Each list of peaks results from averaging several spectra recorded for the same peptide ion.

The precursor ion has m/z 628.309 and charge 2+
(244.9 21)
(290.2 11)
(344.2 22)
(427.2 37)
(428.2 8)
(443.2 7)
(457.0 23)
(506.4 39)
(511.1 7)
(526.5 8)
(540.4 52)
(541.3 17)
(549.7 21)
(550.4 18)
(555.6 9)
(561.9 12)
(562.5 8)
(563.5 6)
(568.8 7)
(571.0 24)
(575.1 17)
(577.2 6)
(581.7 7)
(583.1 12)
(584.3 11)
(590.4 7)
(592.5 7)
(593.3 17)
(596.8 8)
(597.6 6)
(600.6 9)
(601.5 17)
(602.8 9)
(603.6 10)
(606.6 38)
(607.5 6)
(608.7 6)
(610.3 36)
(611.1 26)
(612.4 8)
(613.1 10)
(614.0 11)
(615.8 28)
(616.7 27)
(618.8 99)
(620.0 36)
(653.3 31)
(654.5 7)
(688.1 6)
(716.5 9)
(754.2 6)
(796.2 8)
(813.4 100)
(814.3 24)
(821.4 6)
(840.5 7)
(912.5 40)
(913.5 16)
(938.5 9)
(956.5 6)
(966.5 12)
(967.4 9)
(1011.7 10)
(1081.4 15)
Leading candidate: DEVVC(cam)ILHDR (high)
Mods: carbamidomethylation on C5; Molecular formula: C52H86N16O18S; Explained intensity: 46%; Cleavages seen: 9 of 9
Fragment matches: 290.2 y2, 427.2 y3, 540.4 y4, 653.3 y5, 813.4 y6, 912.5 y7, 457.0 y7++, 1011.7 y8, 506.4 y8++, 571.0 y9++, 244.9 b2, 344.2 b3, 443.2 b4, 716.5 b6, 966.5 b8, 1081.4 b9, 428.2 y3 M+1, 541.3 y4 M+1, 814.3 y6 M+1, 913.5 y7 M+1, 967.4 b8 M+1

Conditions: In terms of species, the sample is from Schizosaccharomyces pombe. Fragment ions were generated by CID. Fragment masses are of low resolution, good to about 0.5 m/z.